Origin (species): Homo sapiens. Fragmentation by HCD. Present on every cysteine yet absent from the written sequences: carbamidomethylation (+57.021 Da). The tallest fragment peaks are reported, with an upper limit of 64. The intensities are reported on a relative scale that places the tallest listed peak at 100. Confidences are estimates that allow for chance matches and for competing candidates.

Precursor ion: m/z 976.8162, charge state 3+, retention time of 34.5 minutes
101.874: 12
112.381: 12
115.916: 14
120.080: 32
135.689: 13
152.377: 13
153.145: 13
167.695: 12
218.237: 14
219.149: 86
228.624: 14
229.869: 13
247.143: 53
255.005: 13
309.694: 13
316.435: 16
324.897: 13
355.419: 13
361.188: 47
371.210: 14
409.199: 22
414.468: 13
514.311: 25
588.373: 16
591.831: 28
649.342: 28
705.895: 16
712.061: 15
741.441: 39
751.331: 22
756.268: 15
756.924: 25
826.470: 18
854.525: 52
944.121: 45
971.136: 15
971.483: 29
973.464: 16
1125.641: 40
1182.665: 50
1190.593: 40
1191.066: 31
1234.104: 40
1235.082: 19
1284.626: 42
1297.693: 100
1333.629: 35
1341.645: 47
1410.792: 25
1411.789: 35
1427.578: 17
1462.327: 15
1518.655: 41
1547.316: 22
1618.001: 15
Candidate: VFNTSGGSHSGQNSGTLN(deam)GGDVINLRPNK
Reliability: 90%
Formula: C121H194N40O45 | Precursor mass error: +5.0 ppm | Share of listed intensity explained: 61% | Bond coverage: 11 of 28 | Protein: Ras-related protein Rab-23 (RAB23, Q9ULC3) | Taxon: Homo sapiens
Marked peaks: 514.311 y(4), 741.441 y(6), 854.525 y(7), 1125.641 y(10), 1182.665 y(11), 591.831 y(11) 2+, 1297.693 y(12), 649.342 y(12) 2+, 1410.792 y(13), 705.895 y(13) 2+, 1190.593 y(24) 2+, 1234.104 y(25) 2+, 1284.626 y(26) 2+, 1341.645 y(27) 2+, 247.143 b(2), 361.188 b(3), 1518.655 b(16), 751.331 b(16)-NH3 2+, 219.149 a(2), 971.136 p-NH3 3+, 120.080 Imm-F, 1411.789 y(13) 13C